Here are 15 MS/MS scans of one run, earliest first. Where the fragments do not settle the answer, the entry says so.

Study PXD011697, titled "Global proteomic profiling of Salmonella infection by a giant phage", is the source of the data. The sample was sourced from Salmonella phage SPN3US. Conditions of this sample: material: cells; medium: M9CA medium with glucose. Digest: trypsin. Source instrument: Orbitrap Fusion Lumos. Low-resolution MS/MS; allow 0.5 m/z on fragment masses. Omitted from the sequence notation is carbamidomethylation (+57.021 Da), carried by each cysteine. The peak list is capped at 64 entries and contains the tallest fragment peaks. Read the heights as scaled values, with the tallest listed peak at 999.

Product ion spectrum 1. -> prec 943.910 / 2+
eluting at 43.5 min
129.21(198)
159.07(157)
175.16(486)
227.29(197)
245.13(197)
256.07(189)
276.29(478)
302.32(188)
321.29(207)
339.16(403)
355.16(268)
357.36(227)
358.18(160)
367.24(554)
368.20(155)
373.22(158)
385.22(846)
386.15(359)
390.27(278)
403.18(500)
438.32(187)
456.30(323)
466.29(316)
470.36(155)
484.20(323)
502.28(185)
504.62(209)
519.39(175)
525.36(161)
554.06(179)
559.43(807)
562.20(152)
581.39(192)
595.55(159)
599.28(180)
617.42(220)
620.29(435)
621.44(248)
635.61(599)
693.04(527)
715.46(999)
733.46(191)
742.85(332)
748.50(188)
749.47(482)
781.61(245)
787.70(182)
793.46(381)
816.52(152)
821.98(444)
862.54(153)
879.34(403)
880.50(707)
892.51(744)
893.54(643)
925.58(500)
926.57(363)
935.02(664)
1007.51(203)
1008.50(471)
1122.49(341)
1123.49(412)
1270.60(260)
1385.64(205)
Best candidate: EDGTVDFDDGSKTEN(+0.98)TR, probability 0.55; else EDGTVDFDDGSKTENTR picked at isotope +1, probability 0.30
Identified fragments for the first candidate: b4-H2O (385.22), precursor-H2O++ (935.02), b4 (403.18), y1 (175.16), y6 (749.47), y2 (276.29), y9 (1008.50), y15++ (821.98), y10 (1123.49), b8 (879.34), y14++ (793.46), y13++ (742.85), b5-H2O (484.20), y11 (1270.60), b6 (617.42), y12 (1385.64), b2 (245.13), y8-H2O++ (438.32), b5 (502.28), b6-H2O (599.28), y3-H2O (373.22), y10++ (562.20)

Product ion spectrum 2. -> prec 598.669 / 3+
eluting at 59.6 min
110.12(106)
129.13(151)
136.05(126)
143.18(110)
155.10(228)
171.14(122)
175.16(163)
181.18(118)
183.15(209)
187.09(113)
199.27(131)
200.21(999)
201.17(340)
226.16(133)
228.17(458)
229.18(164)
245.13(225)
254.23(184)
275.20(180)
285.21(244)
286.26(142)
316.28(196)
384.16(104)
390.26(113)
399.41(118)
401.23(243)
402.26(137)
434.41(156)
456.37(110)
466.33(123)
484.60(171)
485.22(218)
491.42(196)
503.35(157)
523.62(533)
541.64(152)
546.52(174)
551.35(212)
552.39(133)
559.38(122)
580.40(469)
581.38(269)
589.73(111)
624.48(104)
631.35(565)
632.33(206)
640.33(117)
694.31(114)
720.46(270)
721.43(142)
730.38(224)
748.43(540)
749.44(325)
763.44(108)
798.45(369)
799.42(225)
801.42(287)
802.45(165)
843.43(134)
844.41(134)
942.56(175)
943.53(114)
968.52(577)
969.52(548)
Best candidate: NRLPVPAPM(+15.99)AVGAVQTR picked at isotope +1, probability 0.99
Calculated monoisotopic mass: 1791.9778 Da
Intensity explained: 32%
Identified fragments: y6 (631.35), b7 (748.43), y10++ (523.62), b5 (580.40), b7 isotope (749.44), y8 (801.42), a7 (720.46), y8++ (401.23), y7 (730.38), y6 isotope (632.33), y6++ (316.28), y8 isotope (802.45), y1 (175.16), y4 (503.35), b2++ (136.05), b3 (384.16)

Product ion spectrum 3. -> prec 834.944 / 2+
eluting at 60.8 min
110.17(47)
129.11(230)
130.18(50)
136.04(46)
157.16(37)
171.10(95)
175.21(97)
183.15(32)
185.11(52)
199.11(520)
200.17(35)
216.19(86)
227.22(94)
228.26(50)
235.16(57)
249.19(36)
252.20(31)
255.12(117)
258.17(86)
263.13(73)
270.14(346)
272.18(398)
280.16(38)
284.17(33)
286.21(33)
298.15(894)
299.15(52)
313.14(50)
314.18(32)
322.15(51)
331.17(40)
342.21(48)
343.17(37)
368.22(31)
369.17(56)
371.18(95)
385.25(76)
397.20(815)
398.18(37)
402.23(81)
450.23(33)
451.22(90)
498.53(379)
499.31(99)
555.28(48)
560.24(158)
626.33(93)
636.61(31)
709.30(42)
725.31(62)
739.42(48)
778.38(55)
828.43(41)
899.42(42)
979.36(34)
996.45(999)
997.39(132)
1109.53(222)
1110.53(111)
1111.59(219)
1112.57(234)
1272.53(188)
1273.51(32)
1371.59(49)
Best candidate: (+26.02)-DGVVYLPCIKPEPR, probability 0.90
Calculated monoisotopic mass: 1667.8705 Da
Intensity explained: 70%
Identified fragments: y8 (996.45), b3 (298.15), b4 (397.20), b2 (199.11), y2 (272.18), y8++ (498.53), a3 (270.14), y9 (1109.53), y10 (1272.53), b5 (560.24), y8 isotope (997.39), y2-NH3 (255.12), y9 isotope (1110.53), y1 (175.21), a2 (171.10), y5 (626.33), a4 (369.17), y11 (1371.59), y9++ (555.28), y6 (739.42), immonium Y (136.04), y7 (899.42), b3-H2O (280.16), y1-H2O (157.16), b4 isotope (398.18), y7++ (450.23), y10 isotope (1273.51)

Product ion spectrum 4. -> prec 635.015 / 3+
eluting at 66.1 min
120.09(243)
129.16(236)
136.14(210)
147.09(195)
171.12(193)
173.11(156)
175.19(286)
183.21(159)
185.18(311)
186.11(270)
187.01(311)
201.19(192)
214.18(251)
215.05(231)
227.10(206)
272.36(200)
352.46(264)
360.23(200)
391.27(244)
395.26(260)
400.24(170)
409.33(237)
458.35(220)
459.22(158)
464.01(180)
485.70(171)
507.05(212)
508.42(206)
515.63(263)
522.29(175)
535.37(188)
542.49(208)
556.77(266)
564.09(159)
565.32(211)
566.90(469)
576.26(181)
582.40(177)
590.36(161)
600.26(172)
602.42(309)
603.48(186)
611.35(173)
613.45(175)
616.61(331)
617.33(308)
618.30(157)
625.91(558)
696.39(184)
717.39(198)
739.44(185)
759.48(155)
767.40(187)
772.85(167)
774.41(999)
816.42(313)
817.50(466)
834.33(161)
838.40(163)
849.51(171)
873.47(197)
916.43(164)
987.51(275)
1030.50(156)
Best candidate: (+26.02)-VKHPSEIVNVGDEINVK, probability 0.75
Identified fragments: y7 (774.41), b7 (817.50), y15-H2O++ (816.42), y5 (602.42), y9 (987.51), b14+++ or b9++ (515.63), b3 (391.27), b7++ (409.33), y1-H2O (129.16), b10++ (565.32), y3 (360.23), y6 (717.39), y8 (873.47), y1 (147.09), y11++ (600.26), b9 (1030.50)

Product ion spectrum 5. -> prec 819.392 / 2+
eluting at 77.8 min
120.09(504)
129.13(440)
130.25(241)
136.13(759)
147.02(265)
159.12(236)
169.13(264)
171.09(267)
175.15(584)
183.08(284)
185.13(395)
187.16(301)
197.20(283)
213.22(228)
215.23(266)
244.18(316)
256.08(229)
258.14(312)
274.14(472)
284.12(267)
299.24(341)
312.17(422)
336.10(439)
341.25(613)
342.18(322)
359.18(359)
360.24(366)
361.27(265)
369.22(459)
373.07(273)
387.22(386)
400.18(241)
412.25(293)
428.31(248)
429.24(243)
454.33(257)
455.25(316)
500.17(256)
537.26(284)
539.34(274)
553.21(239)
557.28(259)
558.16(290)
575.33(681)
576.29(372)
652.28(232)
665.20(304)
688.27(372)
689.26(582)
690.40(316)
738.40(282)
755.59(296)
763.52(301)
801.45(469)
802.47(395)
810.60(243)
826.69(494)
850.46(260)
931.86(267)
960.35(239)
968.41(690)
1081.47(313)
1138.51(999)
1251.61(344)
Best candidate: no reliable match

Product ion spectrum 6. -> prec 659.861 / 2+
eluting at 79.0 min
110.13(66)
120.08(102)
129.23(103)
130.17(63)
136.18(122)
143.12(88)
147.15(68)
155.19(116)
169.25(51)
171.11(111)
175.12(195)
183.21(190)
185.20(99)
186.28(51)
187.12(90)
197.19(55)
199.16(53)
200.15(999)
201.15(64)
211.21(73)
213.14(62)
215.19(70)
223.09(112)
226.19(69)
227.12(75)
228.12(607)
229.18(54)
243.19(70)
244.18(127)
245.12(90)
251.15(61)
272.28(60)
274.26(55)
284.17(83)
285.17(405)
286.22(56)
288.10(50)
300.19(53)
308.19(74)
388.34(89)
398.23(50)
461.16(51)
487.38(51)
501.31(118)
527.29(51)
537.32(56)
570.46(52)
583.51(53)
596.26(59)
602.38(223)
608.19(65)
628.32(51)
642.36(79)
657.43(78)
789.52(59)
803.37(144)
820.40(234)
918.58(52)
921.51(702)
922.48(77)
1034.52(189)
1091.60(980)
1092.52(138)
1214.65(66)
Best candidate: NLGLTW(+31.99)TLNVR, probability 0.90
Calculated monoisotopic mass: 1317.7041 Da
Intensity explained: 61%
From protein: Putative major capsid protein (SPN3US_0075, G5DEG8)
Identified fragments: a2 (200.15), y9 (1091.60), y7 (921.51), b2 (228.12), b3 (285.17), y6 (820.40), y5 (602.38), y1 (175.12), y8 (1034.52), y6-NH3 (803.37), y9 isotope (1092.52), y4 (501.31), y3 (388.34), y7 isotope (922.48), b2-NH3 (211.21), y2 (274.26), y7++ (461.16), b4 (398.23)

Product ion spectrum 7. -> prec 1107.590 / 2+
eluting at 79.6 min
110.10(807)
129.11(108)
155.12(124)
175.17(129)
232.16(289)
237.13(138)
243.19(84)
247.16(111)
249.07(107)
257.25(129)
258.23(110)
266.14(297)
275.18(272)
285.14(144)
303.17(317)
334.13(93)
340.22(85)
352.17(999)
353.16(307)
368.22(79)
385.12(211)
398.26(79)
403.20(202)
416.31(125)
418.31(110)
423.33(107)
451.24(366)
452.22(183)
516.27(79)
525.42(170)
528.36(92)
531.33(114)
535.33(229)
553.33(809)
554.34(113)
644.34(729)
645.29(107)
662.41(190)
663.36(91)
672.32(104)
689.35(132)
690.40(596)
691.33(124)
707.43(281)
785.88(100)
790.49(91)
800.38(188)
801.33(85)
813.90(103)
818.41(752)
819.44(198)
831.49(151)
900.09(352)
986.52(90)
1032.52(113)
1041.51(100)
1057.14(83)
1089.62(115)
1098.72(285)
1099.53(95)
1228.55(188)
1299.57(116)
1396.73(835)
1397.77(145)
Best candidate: (+42.01)-LFIHHQPAPVSSVDLLGEGR, probability 0.90
Calculated monoisotopic mass: 2213.1593 Da
Intensity explained: 63%
Identified fragments: y14 (1396.73), b4 (553.33), immonium H (110.10), b6 (818.41), y6 (644.34), b5 (690.40), y17++ (900.09), b2 (303.17), y2 (232.16), precursor-H2O++ (1098.72), a2 (275.18), b4-H2O (535.33), b6 isotope (819.44), a5 (662.41), y12 (1228.55), b6-H2O (800.38), y16++ (831.49), y14 isotope (1397.77), b2-H2O (285.14), y1 (175.17), b3 (416.31), b5 isotope (691.33), y13 (1299.57), y5 (531.33), b4 isotope (554.34), y10 (1032.52), y4 (418.31), y6 isotope (645.29), b5-H2O (672.32), b14++ (785.88), a6 (790.49), b8 (986.52), b3-H2O (398.26)

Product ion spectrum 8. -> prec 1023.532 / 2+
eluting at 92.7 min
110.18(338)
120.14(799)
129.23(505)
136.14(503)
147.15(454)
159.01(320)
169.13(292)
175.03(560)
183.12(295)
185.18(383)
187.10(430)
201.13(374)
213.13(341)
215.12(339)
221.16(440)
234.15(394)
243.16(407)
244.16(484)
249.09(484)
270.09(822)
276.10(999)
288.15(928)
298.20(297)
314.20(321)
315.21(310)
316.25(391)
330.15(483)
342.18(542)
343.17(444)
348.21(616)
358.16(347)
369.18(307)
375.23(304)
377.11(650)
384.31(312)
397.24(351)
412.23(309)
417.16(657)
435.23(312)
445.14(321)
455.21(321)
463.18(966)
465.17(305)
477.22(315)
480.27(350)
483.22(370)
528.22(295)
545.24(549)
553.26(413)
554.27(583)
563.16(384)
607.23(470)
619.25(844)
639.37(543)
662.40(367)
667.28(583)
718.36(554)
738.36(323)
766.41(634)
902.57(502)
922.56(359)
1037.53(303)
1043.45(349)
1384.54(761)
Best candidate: DATFQVPGGSIAALVGVN(+0.98)GSGK, probability 0.99
Calculated monoisotopic mass: 2045.0429 Da
Intensity explained: 33%
Identified fragments: y5 (463.18), b3 (288.15), y7 (619.25), b3-H2O (270.09), immonium F (120.14), b4-H2O (417.16), y4 (348.21), y8 (718.36), b5-H2O (545.24), y10 (902.57), y1 (147.15), b2 (187.10), b5 (563.16), b6 (662.40), a2 (159.01), b4 (435.23), b2-H2O (169.13)

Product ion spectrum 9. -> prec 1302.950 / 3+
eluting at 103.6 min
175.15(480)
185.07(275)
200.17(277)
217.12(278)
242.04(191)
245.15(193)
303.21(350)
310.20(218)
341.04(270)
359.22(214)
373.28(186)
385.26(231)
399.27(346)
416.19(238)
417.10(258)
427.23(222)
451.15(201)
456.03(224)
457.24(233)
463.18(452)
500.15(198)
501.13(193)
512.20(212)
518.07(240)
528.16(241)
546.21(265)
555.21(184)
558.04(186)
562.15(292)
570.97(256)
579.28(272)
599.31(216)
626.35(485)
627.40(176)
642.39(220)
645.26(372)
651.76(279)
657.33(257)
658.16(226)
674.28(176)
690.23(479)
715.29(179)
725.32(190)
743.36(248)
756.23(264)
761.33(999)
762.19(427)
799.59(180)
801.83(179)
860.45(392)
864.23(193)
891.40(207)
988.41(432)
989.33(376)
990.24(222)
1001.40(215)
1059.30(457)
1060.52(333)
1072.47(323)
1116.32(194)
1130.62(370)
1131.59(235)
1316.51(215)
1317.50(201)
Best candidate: VIGFDREFTQENYPFATEVMDVADAAQVAQVCQR picked at isotope +2, probability 0.80; else VIGFDREFTQEN(+0.98)YPFATEVMDVADAAQVAQVCQR picked at isotope +1, probability 0.05
Identified fragments for the first candidate: y6 (761.33), y1 (175.15), y5 (690.23), y9 (1059.30), y3 (463.18), y8 (988.41), y6 isotope (762.19), y7 (860.45), y10 (1130.62), y2 (303.21), b4-H2O (399.27), y4 (562.15), a2 (185.07), b4 (417.10), y6-H2O (743.36), y10 isotope (1131.59), y12 (1316.51), y12 isotope (1317.50), a3 (242.04)

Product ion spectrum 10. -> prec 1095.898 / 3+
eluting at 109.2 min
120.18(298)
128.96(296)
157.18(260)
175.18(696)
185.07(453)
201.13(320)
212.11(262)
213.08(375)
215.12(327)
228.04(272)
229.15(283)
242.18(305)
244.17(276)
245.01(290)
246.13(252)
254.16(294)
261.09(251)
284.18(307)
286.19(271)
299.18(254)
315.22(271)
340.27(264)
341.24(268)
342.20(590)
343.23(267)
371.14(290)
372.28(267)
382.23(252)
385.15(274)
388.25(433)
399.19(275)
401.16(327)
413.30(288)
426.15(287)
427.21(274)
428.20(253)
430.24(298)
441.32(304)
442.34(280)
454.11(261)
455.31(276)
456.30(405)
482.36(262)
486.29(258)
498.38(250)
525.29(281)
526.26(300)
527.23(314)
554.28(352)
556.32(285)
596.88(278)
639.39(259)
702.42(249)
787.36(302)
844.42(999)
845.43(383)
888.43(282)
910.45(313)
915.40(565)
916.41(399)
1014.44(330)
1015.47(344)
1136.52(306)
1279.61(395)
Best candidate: unknown

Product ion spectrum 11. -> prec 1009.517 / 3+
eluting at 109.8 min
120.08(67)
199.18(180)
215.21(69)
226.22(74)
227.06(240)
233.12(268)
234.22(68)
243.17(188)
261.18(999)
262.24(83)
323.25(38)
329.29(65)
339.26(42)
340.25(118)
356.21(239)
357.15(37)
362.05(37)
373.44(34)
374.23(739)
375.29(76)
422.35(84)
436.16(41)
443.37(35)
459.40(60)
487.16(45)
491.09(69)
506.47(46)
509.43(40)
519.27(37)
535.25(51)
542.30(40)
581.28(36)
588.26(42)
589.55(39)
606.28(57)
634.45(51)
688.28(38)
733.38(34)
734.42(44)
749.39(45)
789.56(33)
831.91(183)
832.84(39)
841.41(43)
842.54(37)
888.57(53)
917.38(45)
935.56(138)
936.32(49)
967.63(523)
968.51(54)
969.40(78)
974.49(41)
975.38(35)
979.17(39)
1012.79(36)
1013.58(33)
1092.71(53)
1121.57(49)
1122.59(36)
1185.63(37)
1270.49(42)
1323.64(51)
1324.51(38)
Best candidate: LFLIPEEYSPPQVLVDTDKYLEM(+15.99)NR picked at isotope +1, probability 0.90
Calculated monoisotopic mass: 3024.5154 Da
Intensity explained: 52%
Identified fragments: b2 (261.18), b3 (374.23), y16++ (967.63), a2 (233.12), b3-H2O (356.21), b2-H2O (243.17), y7 (969.40), b3 isotope (375.29), immonium F (120.08), y6 (841.41), y3 (436.16), b3-H2O isotope (357.15), y9 (1185.63)

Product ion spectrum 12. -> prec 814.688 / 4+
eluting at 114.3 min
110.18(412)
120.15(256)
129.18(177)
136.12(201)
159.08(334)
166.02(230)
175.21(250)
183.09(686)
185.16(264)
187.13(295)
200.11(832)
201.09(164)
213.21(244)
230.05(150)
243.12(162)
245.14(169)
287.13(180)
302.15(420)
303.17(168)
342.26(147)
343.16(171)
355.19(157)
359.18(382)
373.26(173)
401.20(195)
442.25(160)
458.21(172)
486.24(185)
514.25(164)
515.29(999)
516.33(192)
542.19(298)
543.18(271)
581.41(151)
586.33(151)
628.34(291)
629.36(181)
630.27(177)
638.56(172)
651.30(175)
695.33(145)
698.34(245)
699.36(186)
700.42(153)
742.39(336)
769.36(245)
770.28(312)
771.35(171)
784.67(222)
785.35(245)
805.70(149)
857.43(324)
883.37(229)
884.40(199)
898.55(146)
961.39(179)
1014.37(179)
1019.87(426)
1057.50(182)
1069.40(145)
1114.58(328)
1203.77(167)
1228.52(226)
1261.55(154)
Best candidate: AQSAQNLHNN(+0.98)SPIVLVHGLFGSLDNLGVLAR, probability 0.40; else AQSAQNLHN(+0.98)NSPIVLVHGLFGSLDNLGVLAR, probability 0.35; else AQSAQN(+0.98)LHNNSPIVLVHGLFGSLDNLGVLAR, probability 0.10
Identified fragments for the first candidate: y5 (515.29), b2 (200.11), b2-NH3 (183.09), y29+++ (1019.87), immonium H (110.18), y3 (359.18), y7 (742.39), y11 (1114.58), y8 (857.43), y6 (628.34), immonium F (120.15), y1 (175.21), y15++ (785.35), y5 isotope (516.33), b5 (486.24), y10 (1057.50), b3 (287.13), y4 or a5 (458.21), y23++ (1203.77), y12 (1261.55), b7-H2O (695.33)

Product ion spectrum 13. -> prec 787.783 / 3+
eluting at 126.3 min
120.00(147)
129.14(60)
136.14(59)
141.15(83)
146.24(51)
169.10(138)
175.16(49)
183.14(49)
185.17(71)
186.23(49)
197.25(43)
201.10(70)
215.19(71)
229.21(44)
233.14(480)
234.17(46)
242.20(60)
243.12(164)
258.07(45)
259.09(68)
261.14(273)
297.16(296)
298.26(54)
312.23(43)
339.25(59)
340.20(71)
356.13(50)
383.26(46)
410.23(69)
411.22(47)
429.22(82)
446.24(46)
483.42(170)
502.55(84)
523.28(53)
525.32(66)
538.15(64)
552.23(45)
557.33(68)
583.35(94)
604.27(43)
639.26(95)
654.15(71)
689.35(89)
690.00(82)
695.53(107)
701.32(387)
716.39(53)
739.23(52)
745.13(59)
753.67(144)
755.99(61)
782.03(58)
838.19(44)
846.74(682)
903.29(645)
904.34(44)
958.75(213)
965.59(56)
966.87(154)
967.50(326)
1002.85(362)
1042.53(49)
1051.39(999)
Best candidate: (+26.02)-FSPAQLDAQALIDLLRPLTPR, probability 0.80
Identified fragments: y19++ (1051.39), y15++ (846.74), y16++ (903.29), a2 (233.14), y19+++ (701.32), y18++ (1002.85), b2 (261.14), y8++ (483.42), b2-H2O (243.12), y17++ (966.87), immonium F (120.00), y13++ (753.67), y17-H2O+++ (639.26), y5 (583.35), y12++ (689.35), b4 (429.22), b3-H2O (340.20), y11++ (654.15), b5 (557.33), y8 (965.59), a1 (146.24), y1 (175.16)

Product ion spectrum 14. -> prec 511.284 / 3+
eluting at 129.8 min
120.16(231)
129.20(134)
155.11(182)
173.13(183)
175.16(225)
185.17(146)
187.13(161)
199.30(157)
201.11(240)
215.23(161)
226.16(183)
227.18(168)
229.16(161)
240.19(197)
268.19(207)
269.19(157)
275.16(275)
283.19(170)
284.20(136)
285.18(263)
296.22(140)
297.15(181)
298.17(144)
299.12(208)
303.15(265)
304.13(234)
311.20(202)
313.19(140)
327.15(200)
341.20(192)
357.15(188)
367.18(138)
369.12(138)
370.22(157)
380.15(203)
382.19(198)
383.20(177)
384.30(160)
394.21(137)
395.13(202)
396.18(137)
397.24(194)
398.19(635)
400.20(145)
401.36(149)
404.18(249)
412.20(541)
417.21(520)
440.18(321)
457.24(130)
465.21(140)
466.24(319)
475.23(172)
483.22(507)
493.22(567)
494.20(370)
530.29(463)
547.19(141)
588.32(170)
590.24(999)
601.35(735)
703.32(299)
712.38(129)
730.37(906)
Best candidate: (+42.01)-FLTADIVEAILER, probability 0.85
Calculated monoisotopic mass: 1530.8294 Da
Intensity explained: 38%
Identified fragments: b5 (590.24), y6 (730.37), y5 (601.35), y3 (417.21), y4 (530.29), b8++ (466.24), b6 (703.32), a2 (275.16), b2 (303.15), b3 (404.18), y2 (304.13), immonium F (120.16), y1 (175.16), b4 (475.23), y3-NH3 (400.20), b4-H2O or b8-H2O++ (457.24)

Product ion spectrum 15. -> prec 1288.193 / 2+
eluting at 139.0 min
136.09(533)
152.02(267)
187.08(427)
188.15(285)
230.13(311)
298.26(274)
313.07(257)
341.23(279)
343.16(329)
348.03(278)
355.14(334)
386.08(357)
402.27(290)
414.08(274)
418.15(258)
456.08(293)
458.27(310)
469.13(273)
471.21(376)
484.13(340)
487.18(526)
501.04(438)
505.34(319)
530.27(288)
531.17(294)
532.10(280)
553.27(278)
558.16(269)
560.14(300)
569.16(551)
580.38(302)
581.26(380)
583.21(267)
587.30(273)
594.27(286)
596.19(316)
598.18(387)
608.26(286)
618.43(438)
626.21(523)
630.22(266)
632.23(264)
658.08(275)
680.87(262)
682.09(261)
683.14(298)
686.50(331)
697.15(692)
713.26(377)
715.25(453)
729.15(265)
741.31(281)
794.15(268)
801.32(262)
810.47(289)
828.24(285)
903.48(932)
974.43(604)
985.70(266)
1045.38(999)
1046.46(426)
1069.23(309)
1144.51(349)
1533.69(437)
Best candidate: TLDGVTGALVN(+0.98)GNFAVAAGLDLSSAIK, probability 0.55; else TLDGVTGALVNGNFAVAAGLDLSSAIK picked at isotope +1, probability 0.15; else TLDGVTGALVNGNFAVAAGLDLSSALK picked at isotope +1, probability 0.15
Identified fragments for the first candidate: y11 (1045.38), y9 (903.48), b8-H2O (697.15), y10 (974.43), b6-H2O (569.16), b7-H2O (626.21), b8 (715.25), y6 (618.43), y16 (1533.69), a2 (187.08), y11 isotope (1046.46), y12 (1144.51), y5 (505.34), b9-H2O (810.47), y13++ (608.26), b9 (828.24), b6 (587.30), y4 (418.15), y3-H2O or b3-NH3 (313.07)